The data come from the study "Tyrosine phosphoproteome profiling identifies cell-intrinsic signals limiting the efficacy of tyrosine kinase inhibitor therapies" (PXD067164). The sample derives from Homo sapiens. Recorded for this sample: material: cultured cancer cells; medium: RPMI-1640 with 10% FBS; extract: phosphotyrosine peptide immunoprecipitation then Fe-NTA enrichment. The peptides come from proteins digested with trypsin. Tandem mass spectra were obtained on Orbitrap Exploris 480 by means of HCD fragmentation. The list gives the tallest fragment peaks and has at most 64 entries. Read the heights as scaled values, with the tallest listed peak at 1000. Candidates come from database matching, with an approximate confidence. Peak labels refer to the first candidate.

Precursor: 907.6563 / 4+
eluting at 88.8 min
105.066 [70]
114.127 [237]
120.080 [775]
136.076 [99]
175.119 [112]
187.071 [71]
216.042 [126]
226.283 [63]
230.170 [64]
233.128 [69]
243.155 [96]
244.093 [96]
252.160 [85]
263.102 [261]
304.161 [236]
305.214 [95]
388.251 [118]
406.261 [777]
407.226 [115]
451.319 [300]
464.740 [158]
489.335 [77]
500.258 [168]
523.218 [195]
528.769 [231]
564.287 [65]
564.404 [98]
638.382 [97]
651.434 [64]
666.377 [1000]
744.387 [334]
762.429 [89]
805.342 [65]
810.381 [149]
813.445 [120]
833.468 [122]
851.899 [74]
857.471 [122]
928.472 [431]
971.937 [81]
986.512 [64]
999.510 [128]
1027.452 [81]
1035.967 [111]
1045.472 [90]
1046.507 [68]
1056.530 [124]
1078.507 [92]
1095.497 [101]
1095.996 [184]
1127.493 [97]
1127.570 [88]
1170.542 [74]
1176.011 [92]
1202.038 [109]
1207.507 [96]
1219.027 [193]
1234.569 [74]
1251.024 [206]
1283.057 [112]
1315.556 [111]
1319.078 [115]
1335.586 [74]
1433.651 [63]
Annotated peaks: y1 +R 175.119, y2 +E 304.161, y6 744.387, y7 +L 857.471, y8 +E 986.512, y12^2 810.381, y17^2 1127.493, y18^2 +C[Carbamidomethyl] 1207.507, y18^3 805.342, y19^2 +S 1251.024, b1 +[TMTpro]-T 406.261, b3 +PY 666.377, b4 +F 813.445, b5 +D 928.472, b6 +A 999.510, b7 +G 1056.530, b8 +A 1127.570, y17-64^2 1095.497, y19-64^2 1219.027, a3 638.382, internal DA 187.071, internal DAG 244.093, internal FD 263.102, internal PYFD 523.218, immonium F 120.080, immonium Y 136.076, immonium Y(ph) 216.042, intact tag 305.214, y17-64^2 iso1 1095.996
Ranking:
1. [TMTpro]-TPYFDAGASC[Carbamidomethyl]TEQEM[Oxidation]PRY[Phospho]HELPTLEER (moderate)
2. [TMTpro]-TPYFDAGASC[Carbamidomethyl]T[Phospho]EQEM[Oxidation]PRYHELPTLEER (very low)
Same sequence; the site is what is uncertain.
Observed mass: 3626.596 Da